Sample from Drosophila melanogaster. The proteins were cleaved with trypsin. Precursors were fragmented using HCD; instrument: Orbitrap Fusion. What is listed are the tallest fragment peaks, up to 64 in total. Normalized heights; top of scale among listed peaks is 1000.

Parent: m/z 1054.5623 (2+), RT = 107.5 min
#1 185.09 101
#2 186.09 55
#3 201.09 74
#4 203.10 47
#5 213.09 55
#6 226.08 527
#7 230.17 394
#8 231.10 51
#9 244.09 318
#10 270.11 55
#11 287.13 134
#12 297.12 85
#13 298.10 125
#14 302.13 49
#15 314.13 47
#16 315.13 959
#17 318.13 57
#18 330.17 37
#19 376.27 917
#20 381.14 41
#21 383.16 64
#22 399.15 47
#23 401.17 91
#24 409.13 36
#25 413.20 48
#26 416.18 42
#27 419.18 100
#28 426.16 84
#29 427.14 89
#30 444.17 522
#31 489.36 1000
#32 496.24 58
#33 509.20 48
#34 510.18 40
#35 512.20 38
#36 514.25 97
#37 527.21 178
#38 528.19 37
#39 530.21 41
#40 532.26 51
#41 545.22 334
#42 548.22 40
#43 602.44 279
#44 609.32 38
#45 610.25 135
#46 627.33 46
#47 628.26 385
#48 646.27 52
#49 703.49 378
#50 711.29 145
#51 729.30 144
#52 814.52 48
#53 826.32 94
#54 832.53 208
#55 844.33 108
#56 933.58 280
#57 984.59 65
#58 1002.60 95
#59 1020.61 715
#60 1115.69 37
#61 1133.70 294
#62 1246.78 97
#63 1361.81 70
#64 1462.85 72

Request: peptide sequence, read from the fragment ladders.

A precursor at m/z 1054.5623 with charge 2+ means a neutral mass of 2107.110 Da.

y series, read from the C-terminus, starting from water plus a proton (19.018):
y1 376.27: +357.25 = K(+229.16)
y2 489.36: +113.09 = L/I
y3 602.44: +113.08 = L/I
y4 703.49: +101.05 = T
y5 832.53: +129.04 = E
y6 933.58: +101.05 = T
y7 1020.61: +87.03 = S
y8 1133.70: +113.09 = L/I
y9 1246.78: +113.08 = L/I
y10 1361.81: +115.03 = D
y11 1462.85: +101.04 = T
Intact peptide (MH+) less the final y ion: 645.27 = an unassigned stretch

b ions in order from the N-terminus, measured from a proton (1.007):
b2 244.09: +243.08 = maybe D + Q, or E + N, or G + W; order not shown
b3 315.13: +71.04 = A
b4 444.17: +129.04 = E
b5 545.22: +101.05 = T
b6 646.27: +101.05 = T

Result: [243.08 Da]AETTTDLLSTETLLK[+229.1629], incomplete where a mass is shown. I and L are not distinguished.

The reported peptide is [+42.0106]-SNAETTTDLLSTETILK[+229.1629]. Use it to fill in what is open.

243.08: [+42.0106]-SN, 243.086 by calculation
The peptide's calculated mass is 2107.110 Da.

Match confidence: 99%
Peak identities: 185.09 -> int TT-18; 186.09 -> int NA; 201.09 -> int AE; 203.10 -> int TT; 213.09 -> int ET-18; 226.08 -> b2-18; 230.17 -> intact tag; 231.10 -> int ET; 244.09 -> b2; 287.13 -> a3; 297.12 -> b3-18; 298.10 -> b3-17; 302.13 -> int AET; 315.13 -> b3; 318.13 -> int TTD; 330.17 -> int TDL; 376.27 -> y1; 416.18 -> a4; 419.18 -> int TTTD; 426.16 -> b4-18; 427.14 -> b4-17; 444.17 -> b4; 489.36 -> y2; 527.21 -> b5-18; 528.19 -> b5-17; 545.22 -> b5; 602.44 -> y3; 628.26 -> b6-18; 646.27 -> b6; 703.49 -> y4; 729.30 -> b7-18; 814.52 -> y5-18; 832.53 -> y5; 844.33 -> b8-18; 933.58 -> y6; 1002.60 -> y7-18; 1020.61 -> y7; 1115.69 -> y8-18; 1133.70 -> y8; 1246.78 -> y9; 1361.81 -> y10; 1462.85 -> y11